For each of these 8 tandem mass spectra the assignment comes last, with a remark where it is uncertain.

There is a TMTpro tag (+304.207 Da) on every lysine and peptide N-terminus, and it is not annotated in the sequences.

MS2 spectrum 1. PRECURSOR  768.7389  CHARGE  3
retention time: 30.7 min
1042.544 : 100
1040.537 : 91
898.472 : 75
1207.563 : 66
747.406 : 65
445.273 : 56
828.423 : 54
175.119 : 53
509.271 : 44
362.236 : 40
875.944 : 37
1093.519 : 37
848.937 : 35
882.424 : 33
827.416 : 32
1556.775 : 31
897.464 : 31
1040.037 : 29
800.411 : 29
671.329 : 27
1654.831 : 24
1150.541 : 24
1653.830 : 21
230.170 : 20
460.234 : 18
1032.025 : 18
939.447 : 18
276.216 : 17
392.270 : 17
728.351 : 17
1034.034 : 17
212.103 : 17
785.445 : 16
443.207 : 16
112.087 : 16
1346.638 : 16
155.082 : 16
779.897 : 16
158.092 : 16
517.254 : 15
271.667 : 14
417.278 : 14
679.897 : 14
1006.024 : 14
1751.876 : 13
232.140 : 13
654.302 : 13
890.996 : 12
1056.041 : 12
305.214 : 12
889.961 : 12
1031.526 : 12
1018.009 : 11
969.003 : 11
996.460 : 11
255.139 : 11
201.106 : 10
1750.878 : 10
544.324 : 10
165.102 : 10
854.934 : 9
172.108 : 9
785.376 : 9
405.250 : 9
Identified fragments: 175.119 = y1 +R | 232.140 = y2 +G | 460.234 = y4 +PM | 517.254 = y5 +G | 671.329 = y7 +PG | 728.351 = y8 +G | 785.376 = y9 +G | 882.424 = y10 +P | 939.447 = y11 +G | 996.460 = y12 +G | 1093.519 = y13 +P | 1150.541 = y14 +G | 1207.563 = y15 +G | 898.472 = y20 2+ | 362.236 = b1 +G | 509.271 = b2 +M(+15.99) | 158.092 = y1-NH3 | 443.207 = y4-NH3 | 654.302 = y7-NH3 | 889.961 = y20-NH3 2+ | 445.273 = b2-CH4SO | 747.406 = prec-CH4SO 3+ | 212.103 = GGP internal | 405.250 = PPPL internal | 112.087 = imm(R-NH3) | 305.214 = intact tag
Sequences that fit:
#1 GM(+15.99)PPPLR(+28.03)GGPGGPGGPGGPMGR (confidence 45%)
#2 none of these (confidence 55%)

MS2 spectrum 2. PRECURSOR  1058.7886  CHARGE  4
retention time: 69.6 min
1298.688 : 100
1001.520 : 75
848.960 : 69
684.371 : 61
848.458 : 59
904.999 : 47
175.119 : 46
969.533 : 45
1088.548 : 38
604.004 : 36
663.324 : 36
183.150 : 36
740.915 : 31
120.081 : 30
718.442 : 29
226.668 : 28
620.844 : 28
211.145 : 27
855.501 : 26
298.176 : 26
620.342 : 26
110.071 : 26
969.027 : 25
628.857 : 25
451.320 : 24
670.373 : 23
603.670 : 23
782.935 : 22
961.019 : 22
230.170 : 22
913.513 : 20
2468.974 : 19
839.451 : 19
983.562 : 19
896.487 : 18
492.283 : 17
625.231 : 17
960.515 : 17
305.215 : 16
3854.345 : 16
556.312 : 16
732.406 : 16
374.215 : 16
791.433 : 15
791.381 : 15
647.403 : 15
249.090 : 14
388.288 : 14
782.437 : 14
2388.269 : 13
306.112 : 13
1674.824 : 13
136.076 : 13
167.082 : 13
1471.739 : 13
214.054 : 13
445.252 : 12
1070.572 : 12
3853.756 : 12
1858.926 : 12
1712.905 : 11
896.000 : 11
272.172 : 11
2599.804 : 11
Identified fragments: 175.119 = y1 +R | 374.215 = y3 +AQ | 445.252 = y4 +A | 663.324 = y6 +SM | 791.381 = y7 +Q | 1001.520 = y9 +PL | 1088.548 = y10 +S | 1298.688 = y12 +PL | 1674.824 = y16 | 647.403 = b3 +QTI | 718.442 = b4 +A | 855.501 = b5 +H | 983.562 = b6 +Q | 492.283 = b6 2+ | 556.312 = b7 2+ +Q | 620.342 = b8 2+ +Q | 684.371 = b9 2+ +Q | 740.915 = b10 2+ +L | 791.433 = b11 2+ +T | 848.458 = b12 2+ +N | 904.999 = b13 2+ +L | 969.027 = b14 2+ +Q | 732.406 = b10-NH3 2+ | 782.437 = b11-H2O 2+ | 839.451 = b12-H2O 2+ | 896.000 = b13-H2O 2+ | 896.487 = b13-NH3 2+ | 960.515 = b14-NH3 2+ | 183.150 = PL-CO internal | 211.145 = PL internal | 249.090 = TM(+15.99) internal | 298.176 = PLS internal | 306.112 = TM(+15.99)G internal | 110.071 = imm(H) | 120.081 = imm(F) | 305.215 = intact tag | 620.844 = b8 2+ isotope | 782.935 = b11-H2O 2+ isotope | 848.960 = b12 2+ isotope | 961.019 = b14-NH3 2+ isotope | 969.533 = b14 2+ isotope
Sequences that fit:
#1 QTIAHQQQQLTNLQMAAVTM(+15.99)GFGDPLSPLQSMAAQR at M+1 (confidence 50%)
#2 QTIAHQQQQLTNLQM(+15.99)AAVTMGFGDPLSPLQSMAAQR at M+1 (confidence 50%)
Protein's organism: Homo sapiens

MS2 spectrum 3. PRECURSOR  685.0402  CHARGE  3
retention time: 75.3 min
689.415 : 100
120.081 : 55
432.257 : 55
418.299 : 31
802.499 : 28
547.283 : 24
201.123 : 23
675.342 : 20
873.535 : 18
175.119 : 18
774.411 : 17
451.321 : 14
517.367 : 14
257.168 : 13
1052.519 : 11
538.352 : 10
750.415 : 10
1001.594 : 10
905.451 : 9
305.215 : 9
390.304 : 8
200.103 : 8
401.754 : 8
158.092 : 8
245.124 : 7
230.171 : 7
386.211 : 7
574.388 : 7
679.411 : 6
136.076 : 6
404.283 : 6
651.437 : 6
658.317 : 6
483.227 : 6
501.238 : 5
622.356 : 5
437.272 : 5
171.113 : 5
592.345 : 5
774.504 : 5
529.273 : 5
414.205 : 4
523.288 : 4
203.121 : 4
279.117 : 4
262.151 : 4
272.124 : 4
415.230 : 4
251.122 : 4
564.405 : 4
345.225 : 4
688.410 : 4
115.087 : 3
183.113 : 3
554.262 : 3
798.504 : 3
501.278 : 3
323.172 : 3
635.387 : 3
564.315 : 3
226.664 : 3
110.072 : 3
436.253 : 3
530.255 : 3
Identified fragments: 175.119 = y1 +R | 262.151 = y2 +S | 432.257 = y4 +GL | 547.283 = y5 +N(+0.98) | 675.342 = y6 +Q | 774.411 = y7 +V | 905.451 = y8 +M | 1052.519 = y9 +F | 418.299 = b1 +I | 517.367 = b2 +V | 574.388 = b3 +G | 689.415 = b4 +D | 802.499 = b5 +L | 873.535 = b6 +A | 1001.594 = b7 +Q | 158.092 = y1-NH3 | 245.124 = y2-NH3 | 415.230 = y4-NH3 | 529.273 = y5-H2O | 530.255 = y5-NH3 | 658.317 = y6-NH3 | 390.304 = a1 | 774.504 = a5 | 171.113 = GL internal | 183.113 = LS-H2O internal | 200.103 = AQ internal | 201.123 = LS internal | 251.122 = FM-CO internal | 272.124 = VGD internal | 279.117 = FM internal | 120.081 = imm(F) | 305.215 = intact tag
Sequences that fit:
#1 IVGDLAQFMVQN(+0.98)GLSR (confidence 99%)
Backbone bonds with an ion: 14 of 15; Protein's organism: Homo sapiens; Residues the ladder does not order: G13-L14

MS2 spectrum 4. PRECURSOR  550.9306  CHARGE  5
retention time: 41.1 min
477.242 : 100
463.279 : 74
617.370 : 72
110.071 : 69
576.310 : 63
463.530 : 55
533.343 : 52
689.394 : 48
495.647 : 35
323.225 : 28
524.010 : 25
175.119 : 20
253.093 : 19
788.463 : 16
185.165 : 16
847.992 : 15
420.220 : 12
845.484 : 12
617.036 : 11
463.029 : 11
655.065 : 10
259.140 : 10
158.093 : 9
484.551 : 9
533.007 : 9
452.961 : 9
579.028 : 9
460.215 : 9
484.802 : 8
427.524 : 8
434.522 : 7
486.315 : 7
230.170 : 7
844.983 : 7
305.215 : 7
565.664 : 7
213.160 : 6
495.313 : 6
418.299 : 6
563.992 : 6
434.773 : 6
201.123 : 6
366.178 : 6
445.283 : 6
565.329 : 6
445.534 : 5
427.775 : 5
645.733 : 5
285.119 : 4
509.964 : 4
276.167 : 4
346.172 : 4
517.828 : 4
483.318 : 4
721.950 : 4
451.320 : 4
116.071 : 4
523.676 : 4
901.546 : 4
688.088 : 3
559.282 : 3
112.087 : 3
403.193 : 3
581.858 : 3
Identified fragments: 175.119 = y1 +R | 276.167 = y2 +T | 420.220 = y4 +GS | 477.242 = y5 +G | 576.310 = y6 +V | 689.394 = y7 +L | 788.463 = y8 +V | 901.546 = y9 +I | 617.370 = b8 3+ | 655.065 = b9 3+ +I | 688.088 = b10 3+ +V | 158.093 = y1-NH3 | 259.140 = y2-NH3 | 346.172 = y3-NH3 | 403.193 = y4-NH3 | 460.215 = y5-NH3 | 559.282 = y6-NH3 | 185.165 = IV-CO internal | 213.160 = IV internal | 110.071 = imm(H) | 112.087 = imm(R-NH3) | 305.215 = intact tag
Sequences that fit:
#1 M(+15.99)DKAKIHD(-18.01)IVLVGGSTR (confidence 45%)
#2 M(+15.99)D(-18.01)KAKIHDIVLVGGSTR (confidence 40%)
#3 none of these (confidence 15%)
Protein's organism: Homo sapiens

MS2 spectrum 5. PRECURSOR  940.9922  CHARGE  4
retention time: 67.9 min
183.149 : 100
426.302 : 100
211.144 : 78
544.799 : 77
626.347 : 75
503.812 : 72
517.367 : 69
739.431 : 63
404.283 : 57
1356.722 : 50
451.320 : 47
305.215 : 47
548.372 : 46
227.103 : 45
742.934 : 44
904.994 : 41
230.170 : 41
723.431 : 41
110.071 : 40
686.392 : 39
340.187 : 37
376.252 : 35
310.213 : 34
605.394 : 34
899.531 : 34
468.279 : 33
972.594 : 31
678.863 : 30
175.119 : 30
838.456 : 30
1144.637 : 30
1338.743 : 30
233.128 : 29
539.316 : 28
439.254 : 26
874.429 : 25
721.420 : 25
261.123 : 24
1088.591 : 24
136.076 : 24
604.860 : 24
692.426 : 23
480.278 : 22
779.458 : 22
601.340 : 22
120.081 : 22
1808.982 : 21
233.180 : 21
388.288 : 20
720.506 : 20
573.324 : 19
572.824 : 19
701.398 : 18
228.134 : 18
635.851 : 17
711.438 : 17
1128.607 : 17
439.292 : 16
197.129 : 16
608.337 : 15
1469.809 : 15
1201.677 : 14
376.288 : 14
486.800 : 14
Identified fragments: 451.320 = y1 +K | 548.372 = y2 +P | 605.394 = y3 +G | 692.426 = y4 +S | 779.458 = y5 +S | 376.252 = b1 +A | 480.278 = b3 2+ +KC(+47.98) | 1088.591 = b4 +E | 544.799 = b4 2+ | 1201.677 = b5 +L | 601.340 = b5 2+ | 635.851 = b6-H2O 2+ | 136.076 = imm(Y) | 305.215 = intact tag
Sequences that fit:
#1 AKC(+47.98)ELSSSVQTDINLPYLTM(+15.99)DSSGPK (confidence 40%)
#2 none of these (confidence 60%)

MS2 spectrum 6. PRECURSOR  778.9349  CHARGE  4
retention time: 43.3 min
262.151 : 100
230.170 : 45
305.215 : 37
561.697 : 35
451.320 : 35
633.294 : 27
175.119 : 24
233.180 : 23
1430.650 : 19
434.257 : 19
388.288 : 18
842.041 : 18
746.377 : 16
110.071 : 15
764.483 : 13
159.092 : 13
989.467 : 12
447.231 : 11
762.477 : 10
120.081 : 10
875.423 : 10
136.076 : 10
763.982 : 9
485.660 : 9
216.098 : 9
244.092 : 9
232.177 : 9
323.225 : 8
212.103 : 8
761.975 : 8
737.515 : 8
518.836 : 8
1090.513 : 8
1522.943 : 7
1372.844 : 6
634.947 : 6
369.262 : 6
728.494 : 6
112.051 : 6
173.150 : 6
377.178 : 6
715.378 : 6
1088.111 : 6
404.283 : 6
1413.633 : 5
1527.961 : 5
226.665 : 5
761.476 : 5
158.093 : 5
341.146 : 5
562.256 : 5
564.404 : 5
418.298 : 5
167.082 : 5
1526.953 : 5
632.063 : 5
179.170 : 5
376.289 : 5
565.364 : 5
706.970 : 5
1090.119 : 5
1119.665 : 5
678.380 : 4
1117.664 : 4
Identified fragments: 175.119 = y1 +R | 262.151 = y2 +S | 377.178 = y3 +N(+0.98) | 562.256 = y5 +NA | 633.294 = y6 +A | 746.377 = y7 +I | 875.423 = y8 +E | 989.467 = y9 +N | 1090.513 = y10 +T | 1430.650 = y13 +PNE | 737.515 = b1 +K | 369.262 = b1 2+ | 634.947 = b3 2+ +KV | 485.660 = b4 3+ +W | 842.041 = b6 2+ +LD | 561.697 = b6 3+ | 632.063 = b8 3+ +PN | 1119.665 = b11 2+ +ETN | 158.093 = y1-NH3 | 216.098 = y4-NH3 2+ | 1413.633 = y13-NH3 | 212.103 = PN internal | 244.092 = NE internal | 341.146 = PNE internal | 159.092 = imm(W) | 305.215 = intact tag
Sequences that fit:
#1 KKVWLDPNETNEIANAN(+0.98)SR (confidence 85%)
#2 KKVWLDPNETNEIAN(+0.98)ANSR (confidence 10%)
Backbone bonds with an ion: 14 of 18; Protein's organism: Homo sapiens; Residues the ladder does not order: K2-V3, L5-D6, P7-N8, N15-A16

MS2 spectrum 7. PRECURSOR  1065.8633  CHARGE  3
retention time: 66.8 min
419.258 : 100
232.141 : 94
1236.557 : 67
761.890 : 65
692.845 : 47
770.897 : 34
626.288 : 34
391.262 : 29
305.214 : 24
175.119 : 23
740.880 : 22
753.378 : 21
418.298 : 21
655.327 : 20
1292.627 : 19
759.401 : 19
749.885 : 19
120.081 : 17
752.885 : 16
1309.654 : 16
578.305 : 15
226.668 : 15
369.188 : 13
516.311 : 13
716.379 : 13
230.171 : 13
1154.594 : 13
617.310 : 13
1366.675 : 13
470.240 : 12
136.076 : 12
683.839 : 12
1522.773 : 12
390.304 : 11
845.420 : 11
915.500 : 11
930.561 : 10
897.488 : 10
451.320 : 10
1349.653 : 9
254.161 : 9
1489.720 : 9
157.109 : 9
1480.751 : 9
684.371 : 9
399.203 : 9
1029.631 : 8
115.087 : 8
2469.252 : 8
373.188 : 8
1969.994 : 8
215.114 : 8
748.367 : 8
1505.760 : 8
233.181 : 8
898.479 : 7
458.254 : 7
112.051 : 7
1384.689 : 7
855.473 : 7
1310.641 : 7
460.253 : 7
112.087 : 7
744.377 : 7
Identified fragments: 175.119 = y1 +R | 232.141 = y2 +G | 460.253 = y4 +LD | 915.500 = y8 | 458.254 = y8 2+ | 770.897 = y14 2+ | 419.258 = b1 +N | 516.311 = b2 +P | 157.109 = y1-H2O | 215.114 = y2-NH3 | 897.488 = y8-H2O | 898.479 = y8-NH3 | 1154.594 = y11-H2O | 761.890 = y14-H2O 2+ | 391.262 = a1 | 369.188 = DPR internal | 373.188 = PGFA internal | 399.203 = PPGF internal | 470.240 = PPGFA internal | 617.310 = PPGFAF internal | 626.288 = PRDAAD internal | 112.087 = imm(R-NH3) | 120.081 = imm(F) | 305.214 = intact tag
Sequences that fit:
#1 NPPGFAFVEFEDPRDAADAVRELDGR at M+1 (confidence 85%)
#2 none of these (confidence 15%)
Backbone bonds with an ion: 7 of 25; Protein's organism: Homo sapiens; Residues the ladder does not order: P3-D12, P13-D18, A19-E22, L23-D24

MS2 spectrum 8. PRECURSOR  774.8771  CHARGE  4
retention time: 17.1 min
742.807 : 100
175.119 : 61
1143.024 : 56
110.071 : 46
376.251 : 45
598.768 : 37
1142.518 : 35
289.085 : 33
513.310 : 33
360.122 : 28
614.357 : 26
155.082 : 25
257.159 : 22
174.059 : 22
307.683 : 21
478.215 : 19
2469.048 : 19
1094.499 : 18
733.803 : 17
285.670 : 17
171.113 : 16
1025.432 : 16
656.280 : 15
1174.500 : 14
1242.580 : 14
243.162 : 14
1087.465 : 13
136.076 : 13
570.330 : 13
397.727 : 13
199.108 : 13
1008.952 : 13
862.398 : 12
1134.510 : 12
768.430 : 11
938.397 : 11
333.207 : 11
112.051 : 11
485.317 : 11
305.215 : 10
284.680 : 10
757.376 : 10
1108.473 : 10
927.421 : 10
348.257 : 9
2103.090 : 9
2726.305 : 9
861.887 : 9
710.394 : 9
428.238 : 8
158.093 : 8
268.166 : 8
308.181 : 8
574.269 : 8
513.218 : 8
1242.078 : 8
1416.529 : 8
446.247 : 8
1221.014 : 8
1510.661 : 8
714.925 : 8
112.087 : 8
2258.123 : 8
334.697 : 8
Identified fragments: 175.119 = y1 +R | 574.269 = y8 | 1087.465 = y17 | 1174.500 = y18 +S | 656.280 = y19 2+ +H | 861.887 = y23 2+ | 927.421 = y24 2+ +M | 1008.952 = y25 2+ +Y | 1142.518 = y28 2+ +PGI | 376.251 = b1 +A | 513.310 = b2 +H | 257.159 = b2 2+ | 614.357 = b3 +T | 307.683 = b3 2+ | 158.093 = y1-NH3 | 397.727 = b5-H2O 2+ | 348.257 = a1 | 485.317 = a2 | 268.166 = PGI internal | 110.071 = imm(H) | 112.087 = imm(R-NH3) | 136.076 = imm(Y) | 305.215 = intact tag | 1143.024 = y28 2+ isotope
Sequences that fit:
#1 AHTPTPGIYMGRPTHSGGGGGGGGGGGGGGGGR at M+1 (confidence 90%)
Backbone bonds with an ion: 12 of 32; Protein's organism: Homo sapiens; Residues the ladder does not order: P4-T5, P6-I8, G11-T14

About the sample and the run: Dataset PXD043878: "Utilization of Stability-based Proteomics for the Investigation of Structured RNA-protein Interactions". The sample originates from Homo sapiens. The sample: strain: LNCaP; material: nuclear lysate. Digestion: trypsin. Mass spectrometer: Orbitrap Exploris 480. Fragmentation method: HCD.